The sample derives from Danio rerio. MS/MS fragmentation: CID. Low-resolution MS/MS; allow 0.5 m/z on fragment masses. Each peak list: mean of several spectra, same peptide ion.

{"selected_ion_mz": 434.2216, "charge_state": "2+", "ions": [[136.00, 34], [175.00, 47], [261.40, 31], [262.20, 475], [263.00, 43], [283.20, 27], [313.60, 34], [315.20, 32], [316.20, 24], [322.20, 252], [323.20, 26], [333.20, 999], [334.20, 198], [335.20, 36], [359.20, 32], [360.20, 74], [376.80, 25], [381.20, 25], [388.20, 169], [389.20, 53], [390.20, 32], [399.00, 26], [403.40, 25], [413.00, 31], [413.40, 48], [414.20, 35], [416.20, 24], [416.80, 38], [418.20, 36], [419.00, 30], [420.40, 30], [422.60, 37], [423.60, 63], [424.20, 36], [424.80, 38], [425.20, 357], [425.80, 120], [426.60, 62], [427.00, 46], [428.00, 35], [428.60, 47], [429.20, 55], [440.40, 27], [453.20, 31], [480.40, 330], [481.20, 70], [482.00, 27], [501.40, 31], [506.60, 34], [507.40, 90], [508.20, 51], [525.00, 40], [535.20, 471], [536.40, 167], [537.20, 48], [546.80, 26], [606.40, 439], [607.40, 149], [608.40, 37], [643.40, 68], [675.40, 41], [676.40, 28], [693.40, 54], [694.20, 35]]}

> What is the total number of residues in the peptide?
7 residues long.

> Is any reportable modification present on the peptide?
Yes, the peptide bears cyclisation to pyroglutamate on Q1.

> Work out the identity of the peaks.
262.20: y(2) | 333.20: y(3) | 480.40: y(4) | 643.40: y(5) | 322.20: y(5)²⁺ | 388.20: b(3) | 535.20: b(4) | 606.40: b(5) | 693.40: b(6) | 315.20: y(3)-H2O | 675.40: b(6)-H2O | 360.20: a(3) | 507.40: a(4) | 425.20: parent-H2O²⁺ | 389.20: b(3) M+1 | 481.20: y(4) M+1 | 607.40: b(5) M+1

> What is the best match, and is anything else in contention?
Q[-17.0265]LYFASR
ID confidence: 95%

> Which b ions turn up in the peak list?
b3, b4, b5 and b6.